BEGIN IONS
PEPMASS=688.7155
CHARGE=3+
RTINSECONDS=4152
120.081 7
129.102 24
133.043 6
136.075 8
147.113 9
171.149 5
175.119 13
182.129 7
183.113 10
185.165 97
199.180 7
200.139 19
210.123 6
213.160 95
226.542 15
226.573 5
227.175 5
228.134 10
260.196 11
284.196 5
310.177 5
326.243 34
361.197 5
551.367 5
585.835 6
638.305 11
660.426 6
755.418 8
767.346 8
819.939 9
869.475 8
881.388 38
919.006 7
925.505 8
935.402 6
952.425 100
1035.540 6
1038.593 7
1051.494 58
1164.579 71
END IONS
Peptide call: QVVVETADALIKEHGVDLK
Match confidence: very likely, 90%
Competing matches: none
Chemical formula: C91H154N24O30; Error: -0.8 ppm; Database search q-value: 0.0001; Protein match: Pyruvate, phosphate dikinase (Ferpe_0884, H9UBV4); Organism: Fervidobacterium pennivorans; Measured neutral mass: 2063.125 Da; Stretches of unproven order: Q1-V2, T6-L10, K12-D17
Assignments: 147.113 (y_1+) | 260.196 (y_2+) | 925.505 (y_8+) | 1038.593 (y_9+) | 755.418 (y_14++) | 819.939 (y_15++) | 869.475 (y_16++) | 919.006 (y_17++) | 228.134 (b_2+) | 129.102 (y_1-H2O+) | 210.123 (b_2-H2O+) | 310.177 (b_3-NH3+) | 200.139 (a_2+)
Looks chimeric with: VILVANENYWR (2+, m/z 688.87): 175.119 (y_1+) | 213.160 (b_2+) | 326.243 (b_3+) | 361.197 (y_2+) | 638.305 (y_4+) | 767.346 (y_5+) | 881.388 (y_6+) | 952.425 (y_7+) | 1051.494 (y_8+) | 1164.579 (y_9+)

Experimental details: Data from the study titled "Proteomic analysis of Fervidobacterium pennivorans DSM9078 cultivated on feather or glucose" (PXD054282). The specimen is from Fervidobacterium pennivorans DSM 9078. The sample: strain: DSM 9078; genome: CP003260. The sample was digested using trypsin. Instrument | Orbitrap Exploris 480.